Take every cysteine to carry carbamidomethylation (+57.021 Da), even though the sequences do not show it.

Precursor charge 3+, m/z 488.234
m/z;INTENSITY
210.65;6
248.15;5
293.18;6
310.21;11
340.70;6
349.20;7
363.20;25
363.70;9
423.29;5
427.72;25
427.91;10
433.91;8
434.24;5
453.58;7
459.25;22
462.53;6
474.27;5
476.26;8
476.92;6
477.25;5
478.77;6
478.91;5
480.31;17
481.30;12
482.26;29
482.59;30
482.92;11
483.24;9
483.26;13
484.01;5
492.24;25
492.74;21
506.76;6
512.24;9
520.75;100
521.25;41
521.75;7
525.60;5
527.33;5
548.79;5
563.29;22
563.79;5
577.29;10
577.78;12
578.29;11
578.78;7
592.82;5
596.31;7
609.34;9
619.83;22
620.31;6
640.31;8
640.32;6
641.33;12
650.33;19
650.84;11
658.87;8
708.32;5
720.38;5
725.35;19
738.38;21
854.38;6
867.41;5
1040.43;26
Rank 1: SHRNTEEEGLKY (99%)
Chemical formula: C61H95N19O23 | Share of listed intensity explained: 53% | Backbone bonds with an ion: 10 of 11 | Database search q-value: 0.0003 | Neutral mass: 1461.680 Da | Peptide ends: one end was not made by the enzyme
Explained peaks: 310.21 = y(2) | 423.29 = y(3) | 480.31 = y(4) | 609.34 = y(5) | 738.38 = y(6) | 867.41 = y(7) | 434.24 = y(7)^2 | 619.83 = y(10)^2 | 459.25 = y(11)^3 | 248.15 = b(4)^2 | 596.31 = b(5) | 725.35 = b(6) | 854.38 = b(7) | 427.72 = b(7)^2 | 492.24 = b(8)^2 | 1040.43 = b(9) | 520.75 = b(9)^2 | 577.29 = b(10)^2 | 641.33 = b(11)^2 | 293.18 = y(2)-NH3 | 720.38 = y(6)-H2O | 578.29 = b(5)-H2O | 708.32 = b(6)-NH3 | 363.20 = b(6)^2 or b(3)-H2O | 482.59 = p-H2O^3

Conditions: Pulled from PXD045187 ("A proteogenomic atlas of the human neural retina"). Taxon: Homo sapiens. Proteolysis: chymotrypsin. Data acquired on timsTOF Pro 2. Fragment tolerance: 0.5 m/z.